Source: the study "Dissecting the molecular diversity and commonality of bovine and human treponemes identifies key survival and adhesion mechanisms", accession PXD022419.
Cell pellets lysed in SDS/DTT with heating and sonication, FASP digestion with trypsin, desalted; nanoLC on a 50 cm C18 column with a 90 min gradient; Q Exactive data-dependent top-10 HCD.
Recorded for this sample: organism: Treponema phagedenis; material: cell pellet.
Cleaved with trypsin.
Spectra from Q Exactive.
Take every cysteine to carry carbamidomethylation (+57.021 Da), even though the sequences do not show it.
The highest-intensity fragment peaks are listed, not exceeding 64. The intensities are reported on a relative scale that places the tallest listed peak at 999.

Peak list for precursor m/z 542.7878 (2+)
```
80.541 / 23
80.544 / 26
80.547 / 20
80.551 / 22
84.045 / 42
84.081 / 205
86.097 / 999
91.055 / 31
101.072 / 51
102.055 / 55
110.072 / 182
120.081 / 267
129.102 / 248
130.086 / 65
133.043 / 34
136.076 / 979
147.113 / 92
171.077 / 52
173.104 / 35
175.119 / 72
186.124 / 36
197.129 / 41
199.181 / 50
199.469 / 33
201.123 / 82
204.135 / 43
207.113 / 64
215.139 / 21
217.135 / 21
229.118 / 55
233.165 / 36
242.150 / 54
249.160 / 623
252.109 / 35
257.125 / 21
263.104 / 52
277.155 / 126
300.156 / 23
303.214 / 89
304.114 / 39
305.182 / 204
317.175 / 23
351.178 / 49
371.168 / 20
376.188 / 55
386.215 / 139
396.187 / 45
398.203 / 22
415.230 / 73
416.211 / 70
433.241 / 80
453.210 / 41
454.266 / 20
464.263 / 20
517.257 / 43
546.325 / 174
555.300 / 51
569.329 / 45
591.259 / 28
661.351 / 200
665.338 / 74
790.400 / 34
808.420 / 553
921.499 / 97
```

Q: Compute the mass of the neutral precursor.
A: The expression (m/z − 1.00728) × 2 evaluates to 1083.561 Da.

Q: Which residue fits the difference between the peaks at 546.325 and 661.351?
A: Gap: 115.026 | Match: aspartate (D) | Residue mass: 115.027

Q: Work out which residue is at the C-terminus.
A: Lysine (K)

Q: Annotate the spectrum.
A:
84.045  immonium Q-NH3
84.081  immonium K-NH3
86.097  immonium L/I
101.072  immonium Q
120.081  immonium F
129.102  y1-H2O
130.086  y1-NH3
136.076  immonium Y
147.113  y1
186.124  y2-H2O
201.123  int DI-CO
204.135  y2
229.118  int DI
242.150  int IQ
249.160  a2
263.104  int FD
277.155  b2
305.182  y3
376.188  int LFD
415.230  y4-H2O
416.211  y4-NH3
433.241  y4
546.325  y5
661.351  y6
808.420  y7
921.499  y8

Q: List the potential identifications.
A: YLFDIQTGK
Confidence in the match: 0.99
Alternative assignments: none close

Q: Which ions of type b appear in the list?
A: b2.